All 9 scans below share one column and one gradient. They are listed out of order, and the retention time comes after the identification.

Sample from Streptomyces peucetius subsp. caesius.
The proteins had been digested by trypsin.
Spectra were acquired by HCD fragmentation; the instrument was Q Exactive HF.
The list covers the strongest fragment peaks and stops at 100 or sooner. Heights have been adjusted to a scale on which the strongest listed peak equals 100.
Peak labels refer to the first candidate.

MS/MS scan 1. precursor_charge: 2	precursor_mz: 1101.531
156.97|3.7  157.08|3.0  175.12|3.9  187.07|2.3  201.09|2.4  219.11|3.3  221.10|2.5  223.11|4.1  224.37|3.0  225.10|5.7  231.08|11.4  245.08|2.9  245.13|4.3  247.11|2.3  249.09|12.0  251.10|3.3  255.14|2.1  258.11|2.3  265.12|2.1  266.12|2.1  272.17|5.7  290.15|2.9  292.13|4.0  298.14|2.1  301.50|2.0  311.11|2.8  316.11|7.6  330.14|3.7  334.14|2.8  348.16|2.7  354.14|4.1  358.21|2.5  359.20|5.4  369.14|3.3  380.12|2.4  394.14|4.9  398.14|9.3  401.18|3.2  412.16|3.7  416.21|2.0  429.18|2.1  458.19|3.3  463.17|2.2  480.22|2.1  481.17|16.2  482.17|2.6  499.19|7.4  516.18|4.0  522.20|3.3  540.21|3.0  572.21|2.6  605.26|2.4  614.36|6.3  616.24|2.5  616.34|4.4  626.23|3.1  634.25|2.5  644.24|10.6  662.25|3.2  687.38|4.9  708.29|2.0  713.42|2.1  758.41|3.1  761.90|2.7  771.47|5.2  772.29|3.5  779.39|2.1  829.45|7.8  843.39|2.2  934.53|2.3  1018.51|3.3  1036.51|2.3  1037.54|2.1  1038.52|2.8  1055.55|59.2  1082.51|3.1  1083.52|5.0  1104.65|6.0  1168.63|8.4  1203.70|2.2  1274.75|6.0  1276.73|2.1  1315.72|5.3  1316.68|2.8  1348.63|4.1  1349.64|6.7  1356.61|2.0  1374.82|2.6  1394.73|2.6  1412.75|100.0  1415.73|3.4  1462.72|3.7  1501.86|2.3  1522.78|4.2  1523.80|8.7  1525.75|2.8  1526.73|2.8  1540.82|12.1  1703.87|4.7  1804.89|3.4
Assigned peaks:
175.12 y1
272.17 y2
359.20 y3
616.34 y6
687.38 y7
758.41 y8
829.45 y9
1055.55 y11
1168.63 y12
1315.72 y13
1412.75 y14
1540.82 y15
1703.87 y16
251.10 b2
398.14 b3
499.19 b4
662.25 b5
255.14 y2-NH3
1037.54 y11-H2O
1038.52 y11-NH3
1394.73 y14-H2O
1522.78 y15-H2O
1523.80 y15-NH3
761.90 y15-H2O^2
334.14 b3-CH4SO
380.12 b3-H2O
481.17 b4-H2O
644.24 b5-H2O
772.29 b6-H2O
1083.52 b9-CH4SO
223.11 a2
634.25 a5
201.09 EA internal
221.10 M[Oxidation]T-CO internal
231.08 M[Oxidation]T-H2O internal
245.13 PF internal
247.11 TY-H2O internal
249.09 M[Oxidation]T internal
265.12 TY internal
292.13 YQ internal
298.14 PEA internal
311.11 YM[Oxidation] internal
358.21 PFL internal
394.14 YM[Oxidation]T-H2O internal
412.16 YM[Oxidation]T internal
540.21 M[Oxidation]TYQ internal
Top hit: SYM[Oxidation]TYQPFLPEAAAGSISPR
Match confidence: 99%
Eluted at 53.9 min

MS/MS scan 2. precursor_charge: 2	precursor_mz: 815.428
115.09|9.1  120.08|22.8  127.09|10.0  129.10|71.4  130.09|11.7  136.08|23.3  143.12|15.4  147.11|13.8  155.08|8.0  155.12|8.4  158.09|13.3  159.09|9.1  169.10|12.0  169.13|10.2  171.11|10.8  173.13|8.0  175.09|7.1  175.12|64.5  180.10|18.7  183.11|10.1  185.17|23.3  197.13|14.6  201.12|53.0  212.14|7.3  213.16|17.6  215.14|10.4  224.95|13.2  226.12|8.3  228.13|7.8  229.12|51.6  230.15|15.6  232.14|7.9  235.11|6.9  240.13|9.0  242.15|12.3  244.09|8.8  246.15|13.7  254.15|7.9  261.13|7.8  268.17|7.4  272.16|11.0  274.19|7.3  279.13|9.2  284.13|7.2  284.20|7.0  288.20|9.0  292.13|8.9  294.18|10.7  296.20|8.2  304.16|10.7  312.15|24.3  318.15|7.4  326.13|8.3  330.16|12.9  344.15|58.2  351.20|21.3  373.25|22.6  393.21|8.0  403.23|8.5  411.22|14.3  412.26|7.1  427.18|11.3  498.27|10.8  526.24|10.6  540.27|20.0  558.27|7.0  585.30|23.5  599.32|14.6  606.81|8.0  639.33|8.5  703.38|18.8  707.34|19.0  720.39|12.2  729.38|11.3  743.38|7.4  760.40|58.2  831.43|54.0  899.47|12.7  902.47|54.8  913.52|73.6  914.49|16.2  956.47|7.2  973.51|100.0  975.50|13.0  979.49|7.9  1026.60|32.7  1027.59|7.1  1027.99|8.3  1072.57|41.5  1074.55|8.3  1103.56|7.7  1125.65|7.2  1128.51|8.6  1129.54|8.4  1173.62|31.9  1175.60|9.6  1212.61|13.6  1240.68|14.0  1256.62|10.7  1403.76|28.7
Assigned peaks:
175.12 y1
274.19 y2
373.25 y3
703.38 y6
760.40 y7
831.43 y8
902.47 y9
973.51 y10
1072.57 y11
1173.62 y12
229.12 b2
344.15 b3
158.09 y1-NH3
743.38 y7-NH3
956.47 y10-NH3
326.13 b3-H2O
540.27 b5-H2O
639.33 b6-H2O
201.12 a2
242.15 VAA internal
312.15 DLT-H2O internal
330.16 DLT internal
Top hit: DLDLTVAAAGNTDVVR
Match confidence: 99%
Eluted at 47.7 min

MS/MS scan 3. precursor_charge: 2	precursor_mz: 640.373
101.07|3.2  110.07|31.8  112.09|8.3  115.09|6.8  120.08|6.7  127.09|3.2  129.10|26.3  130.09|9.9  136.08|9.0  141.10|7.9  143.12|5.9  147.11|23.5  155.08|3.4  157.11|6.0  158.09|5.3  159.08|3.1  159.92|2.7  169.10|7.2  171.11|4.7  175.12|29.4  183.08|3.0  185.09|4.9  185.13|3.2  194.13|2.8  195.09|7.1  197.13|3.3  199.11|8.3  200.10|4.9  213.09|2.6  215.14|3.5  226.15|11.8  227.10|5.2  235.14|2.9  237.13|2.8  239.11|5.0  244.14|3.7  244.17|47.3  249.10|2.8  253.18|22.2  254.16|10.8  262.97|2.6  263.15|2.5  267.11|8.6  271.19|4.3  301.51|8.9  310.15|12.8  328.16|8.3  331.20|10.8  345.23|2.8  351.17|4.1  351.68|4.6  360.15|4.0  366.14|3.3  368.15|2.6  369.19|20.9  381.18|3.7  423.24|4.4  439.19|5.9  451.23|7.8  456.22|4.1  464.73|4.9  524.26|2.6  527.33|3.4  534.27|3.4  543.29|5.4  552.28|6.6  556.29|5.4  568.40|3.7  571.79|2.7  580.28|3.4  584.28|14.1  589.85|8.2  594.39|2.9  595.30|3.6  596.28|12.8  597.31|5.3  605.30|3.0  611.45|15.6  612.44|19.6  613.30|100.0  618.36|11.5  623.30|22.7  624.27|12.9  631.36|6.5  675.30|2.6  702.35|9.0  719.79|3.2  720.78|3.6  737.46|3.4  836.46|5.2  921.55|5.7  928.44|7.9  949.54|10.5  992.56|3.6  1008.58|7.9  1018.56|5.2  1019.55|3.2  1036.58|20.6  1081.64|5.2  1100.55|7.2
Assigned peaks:
147.11 y1
244.17 y2
331.20 y3
737.46 y7
1081.64 y10
589.85 y11^2
199.11 b2
543.29 b5
836.46 b8
949.54 b9
1036.58 b10
129.10 y1-H2O
130.09 y1-NH3
226.15 y2-H2O
1018.56 b10-H2O
1019.55 b10-NH3
171.11 a2
921.55 a9
1008.58 a10
631.36 p-H2O^2
112.09 Imm-R-NH3
Top hit: TPSTRPPVLSPK
Match confidence: 99%
Eluted at 27.0 min

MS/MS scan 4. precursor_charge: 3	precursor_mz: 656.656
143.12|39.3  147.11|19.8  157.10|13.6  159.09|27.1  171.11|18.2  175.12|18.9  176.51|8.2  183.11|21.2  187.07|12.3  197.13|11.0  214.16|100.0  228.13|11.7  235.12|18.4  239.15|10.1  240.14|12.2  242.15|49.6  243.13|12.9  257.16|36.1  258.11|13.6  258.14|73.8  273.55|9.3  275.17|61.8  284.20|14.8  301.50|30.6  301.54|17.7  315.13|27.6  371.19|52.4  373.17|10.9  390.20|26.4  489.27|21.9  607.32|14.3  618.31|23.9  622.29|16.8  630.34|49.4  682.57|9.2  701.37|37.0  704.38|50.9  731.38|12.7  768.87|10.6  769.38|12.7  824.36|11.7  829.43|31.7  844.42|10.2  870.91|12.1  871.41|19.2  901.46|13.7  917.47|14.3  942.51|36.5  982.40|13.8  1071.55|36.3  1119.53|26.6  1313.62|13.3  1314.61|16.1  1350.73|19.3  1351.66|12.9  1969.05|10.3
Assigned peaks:
147.11 y1
275.17 y2
390.20 y3
489.27 y4
618.31 y5
731.38 y6
917.47 y7
1119.53 y9
1313.62 y11
870.91 y15^2
228.13 b3
257.16 y2-H2O
258.14 y2-NH3
373.17 y3-NH3
768.87 y13-H2O^2
769.38 y13-NH3^2
315.13 GEQ internal
371.19 EQL internal
159.09 Imm-W
871.41 y15^2 iso1
Top hit: AGVGEQLGHSDWLEVDQK
Match confidence: 99%
Eluted at 44.4 min

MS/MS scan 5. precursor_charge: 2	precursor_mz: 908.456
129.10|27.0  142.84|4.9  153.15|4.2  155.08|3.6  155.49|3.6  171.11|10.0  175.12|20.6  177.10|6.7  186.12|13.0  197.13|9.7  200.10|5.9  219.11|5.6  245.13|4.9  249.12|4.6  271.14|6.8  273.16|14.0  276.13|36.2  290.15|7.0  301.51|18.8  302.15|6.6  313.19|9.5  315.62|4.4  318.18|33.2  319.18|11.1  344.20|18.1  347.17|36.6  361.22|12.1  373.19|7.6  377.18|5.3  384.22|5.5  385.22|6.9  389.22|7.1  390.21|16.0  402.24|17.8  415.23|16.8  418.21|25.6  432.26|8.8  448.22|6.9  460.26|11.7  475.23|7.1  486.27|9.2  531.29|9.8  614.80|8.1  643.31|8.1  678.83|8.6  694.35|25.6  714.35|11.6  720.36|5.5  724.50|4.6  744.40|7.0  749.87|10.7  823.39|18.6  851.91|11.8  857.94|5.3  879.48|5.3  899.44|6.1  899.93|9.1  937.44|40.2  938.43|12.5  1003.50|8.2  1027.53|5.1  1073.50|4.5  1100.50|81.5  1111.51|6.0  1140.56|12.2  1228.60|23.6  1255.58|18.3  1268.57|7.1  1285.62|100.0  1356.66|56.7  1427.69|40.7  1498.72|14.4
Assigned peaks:
175.12 y1
402.24 y3
694.35 y5
823.39 y6
937.44 y7
1100.50 y8
1228.60 y9
614.80 y9^2
1356.66 y11
678.83 y11^2
1427.69 y12
714.35 y12^2
1498.72 y13
749.87 y13^2
851.91 y15^2
171.11 b2
318.18 b3
389.22 b4
460.26 b5
531.29 b6
879.48 b9
1285.62 b12
643.31 b12^2
385.22 y3-NH3
361.22 a4
432.26 a5
899.93 p-NH3^2
186.12 GK internal
200.10 AAG internal
219.11 FA internal
271.14 AAAG internal
276.13 GFA internal
290.15 FAA internal
347.17 GFAA internal
Top hit: IGFAAAGKYNEYENLR
Match confidence: 99%
Eluted at 41.2 min

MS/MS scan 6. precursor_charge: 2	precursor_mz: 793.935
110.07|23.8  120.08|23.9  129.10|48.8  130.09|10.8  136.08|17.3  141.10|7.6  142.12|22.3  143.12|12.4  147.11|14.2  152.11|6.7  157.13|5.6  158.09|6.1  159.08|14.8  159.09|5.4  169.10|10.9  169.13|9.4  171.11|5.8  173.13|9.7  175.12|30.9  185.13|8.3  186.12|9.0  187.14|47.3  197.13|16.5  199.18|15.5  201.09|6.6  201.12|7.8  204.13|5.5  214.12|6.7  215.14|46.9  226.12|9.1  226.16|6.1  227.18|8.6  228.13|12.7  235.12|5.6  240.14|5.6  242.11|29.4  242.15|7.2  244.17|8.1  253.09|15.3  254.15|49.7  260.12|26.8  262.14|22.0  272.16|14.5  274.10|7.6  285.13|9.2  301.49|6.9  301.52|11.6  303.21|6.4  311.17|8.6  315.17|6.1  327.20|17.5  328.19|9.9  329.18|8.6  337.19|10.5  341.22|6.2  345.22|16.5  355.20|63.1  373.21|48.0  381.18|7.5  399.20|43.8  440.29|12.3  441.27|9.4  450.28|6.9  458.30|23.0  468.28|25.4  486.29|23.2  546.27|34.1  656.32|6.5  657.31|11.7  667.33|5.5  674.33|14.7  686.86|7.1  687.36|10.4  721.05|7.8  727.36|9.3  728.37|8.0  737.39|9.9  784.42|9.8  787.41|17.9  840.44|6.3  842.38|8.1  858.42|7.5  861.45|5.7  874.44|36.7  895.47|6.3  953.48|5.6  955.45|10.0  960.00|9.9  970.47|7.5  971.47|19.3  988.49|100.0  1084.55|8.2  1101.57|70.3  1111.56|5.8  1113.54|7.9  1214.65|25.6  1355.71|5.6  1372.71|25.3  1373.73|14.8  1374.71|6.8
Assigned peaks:
147.11 y1
262.14 y2
399.20 y3
546.27 y4
674.33 y5
787.41 y6
874.44 y7
988.49 y8
1101.57 y9
1214.65 y10
1372.71 y12
737.39 y13^2
215.14 b2
272.16 b3
373.21 b4
486.29 b5
129.10 y1-H2O
130.09 y1-NH3
381.18 y3-H2O
656.32 y5-H2O
970.47 y8-H2O
971.47 y8-NH3
1084.55 y9-NH3
197.13 b2-H2O
254.15 b3-H2O
355.20 b4-H2O
468.28 b5-H2O
187.14 a2
244.17 a3
458.30 a5
159.08 TG internal
173.13 SL-CO internal
199.18 LI-CO internal
201.12 SL internal
227.18 LI internal
228.13 IN internal
242.11 TGT-H2O internal
242.15 LQ internal
253.09 HD internal
260.12 TGT internal
285.13 FH internal
311.17 SLQ-H2O internal
315.17 INS internal
329.18 SLQ internal
341.22 LIN internal
110.07 Imm-H
120.08 Imm-F
Top hit: ITGTLINSLQFHDK
Match confidence: 99%
Eluted at 46.4 min

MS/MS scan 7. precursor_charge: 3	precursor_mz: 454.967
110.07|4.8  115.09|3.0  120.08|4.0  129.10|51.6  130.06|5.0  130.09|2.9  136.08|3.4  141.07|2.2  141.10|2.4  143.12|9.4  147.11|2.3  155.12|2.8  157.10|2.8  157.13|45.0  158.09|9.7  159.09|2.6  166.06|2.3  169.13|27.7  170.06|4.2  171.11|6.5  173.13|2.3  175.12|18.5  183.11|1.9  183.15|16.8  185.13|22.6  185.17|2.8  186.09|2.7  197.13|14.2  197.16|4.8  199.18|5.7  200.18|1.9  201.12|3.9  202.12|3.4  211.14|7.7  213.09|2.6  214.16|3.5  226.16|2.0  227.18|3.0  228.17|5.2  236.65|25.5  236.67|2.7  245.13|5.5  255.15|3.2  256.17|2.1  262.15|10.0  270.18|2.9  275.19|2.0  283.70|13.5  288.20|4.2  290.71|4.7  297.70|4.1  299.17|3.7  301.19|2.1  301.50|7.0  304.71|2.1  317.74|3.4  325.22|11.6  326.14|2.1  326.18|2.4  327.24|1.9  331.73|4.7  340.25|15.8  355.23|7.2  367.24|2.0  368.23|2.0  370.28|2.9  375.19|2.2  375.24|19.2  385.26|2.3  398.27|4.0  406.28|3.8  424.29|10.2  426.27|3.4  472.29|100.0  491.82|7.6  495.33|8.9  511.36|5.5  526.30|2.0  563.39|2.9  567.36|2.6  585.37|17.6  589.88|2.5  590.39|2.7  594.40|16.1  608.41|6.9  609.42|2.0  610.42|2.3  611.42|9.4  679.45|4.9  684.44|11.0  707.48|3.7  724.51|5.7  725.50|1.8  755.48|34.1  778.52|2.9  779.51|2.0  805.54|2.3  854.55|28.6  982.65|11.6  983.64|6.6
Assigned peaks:
175.12 y1
262.15 y2
375.24 y3
472.29 y4
236.65 y4^2
585.37 y5
684.44 y6
755.48 y7
854.55 y8
982.65 y9
491.82 y9^2
589.88 y11^2
185.13 b2
608.41 b6
304.71 b6^2
679.45 b7
778.52 b8
158.09 y1-NH3
245.13 y2-NH3
567.36 y5-H2O
157.13 a2
143.12 VA-CO internal
169.13 PV-CO internal
171.11 VA internal
173.13 LS-CO internal
183.11 LS-H2O internal
183.15 LP-CO internal
197.13 PV internal
200.18 VK-CO internal
201.12 LS internal
211.14 LP internal
228.17 VK internal
270.18 VAV internal
325.22 PVK internal
327.24 VKV internal
398.27 VKVA internal
424.29 PVKV internal
495.33 PVKVA internal
594.40 PVKVAV internal
Top hit: LAPVKVAVLPLSR
Match confidence: 99%
Eluted at 47.8 min

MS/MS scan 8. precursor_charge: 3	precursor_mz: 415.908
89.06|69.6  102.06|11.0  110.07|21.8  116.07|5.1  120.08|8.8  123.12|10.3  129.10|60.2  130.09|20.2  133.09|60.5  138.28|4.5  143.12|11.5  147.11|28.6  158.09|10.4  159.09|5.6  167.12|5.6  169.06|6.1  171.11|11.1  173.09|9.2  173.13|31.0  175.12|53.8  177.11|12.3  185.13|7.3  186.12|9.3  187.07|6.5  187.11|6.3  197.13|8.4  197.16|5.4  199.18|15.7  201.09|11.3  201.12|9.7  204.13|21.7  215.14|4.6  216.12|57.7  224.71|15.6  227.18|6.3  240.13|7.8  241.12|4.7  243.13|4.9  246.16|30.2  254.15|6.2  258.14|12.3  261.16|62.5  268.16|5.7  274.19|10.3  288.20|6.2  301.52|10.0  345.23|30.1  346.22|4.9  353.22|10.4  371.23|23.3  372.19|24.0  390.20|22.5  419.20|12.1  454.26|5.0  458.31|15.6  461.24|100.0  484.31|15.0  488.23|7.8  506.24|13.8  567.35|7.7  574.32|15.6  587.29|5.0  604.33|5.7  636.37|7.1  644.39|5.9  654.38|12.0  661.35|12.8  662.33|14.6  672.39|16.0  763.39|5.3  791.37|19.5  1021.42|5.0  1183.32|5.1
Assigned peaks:
147.11 y1
204.13 y2
261.16 y3
390.20 y4
461.24 y5
574.32 y6
661.35 y7
258.14 b2
371.23 b3
484.31 b4
672.39 b6
129.10 y1-H2O
130.09 y1-NH3
186.12 y2-H2O
187.11 y2-NH3
372.19 y4-H2O
240.13 b2-H2O
241.12 b2-NH3
353.22 b3-H2O
177.11 b3-H2O^2
567.35 b5-H2O
654.38 b6-H2O
102.06 Imm-E
Top hit: KELLTSIAEGGK
Match confidence: 99%
Eluted at 34.9 min

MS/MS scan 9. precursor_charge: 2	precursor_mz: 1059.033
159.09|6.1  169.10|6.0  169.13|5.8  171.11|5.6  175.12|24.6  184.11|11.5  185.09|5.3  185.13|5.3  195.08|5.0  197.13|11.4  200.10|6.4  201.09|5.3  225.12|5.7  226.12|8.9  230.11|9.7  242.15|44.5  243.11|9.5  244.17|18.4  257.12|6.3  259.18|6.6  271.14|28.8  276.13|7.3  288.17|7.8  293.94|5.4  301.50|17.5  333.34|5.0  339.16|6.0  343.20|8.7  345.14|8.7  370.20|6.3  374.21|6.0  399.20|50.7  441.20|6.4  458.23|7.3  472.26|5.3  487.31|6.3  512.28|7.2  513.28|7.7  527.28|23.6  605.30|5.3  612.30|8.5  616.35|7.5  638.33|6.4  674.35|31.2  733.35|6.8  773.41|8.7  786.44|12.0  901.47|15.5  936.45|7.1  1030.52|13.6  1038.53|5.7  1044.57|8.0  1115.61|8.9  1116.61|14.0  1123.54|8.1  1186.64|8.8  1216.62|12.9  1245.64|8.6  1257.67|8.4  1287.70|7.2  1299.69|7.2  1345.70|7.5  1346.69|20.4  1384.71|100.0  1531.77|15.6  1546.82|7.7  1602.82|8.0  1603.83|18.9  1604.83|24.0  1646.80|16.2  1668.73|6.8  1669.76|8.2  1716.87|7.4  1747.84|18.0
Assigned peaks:
244.17 y2
527.28 y5
674.35 y6
773.41 y7
901.47 y8
1030.52 y9
1216.62 y11
1384.71 y13
1531.77 y14
1646.80 y15
1747.84 y16
242.15 b3
370.20 b4
733.35 b7
343.20 LQT internal
345.14 QTD internal
612.30 PASVEQ internal
Top hit: GALQTDFPASVEQVFGPEPK
Match confidence: 99%
Eluted at 62.1 min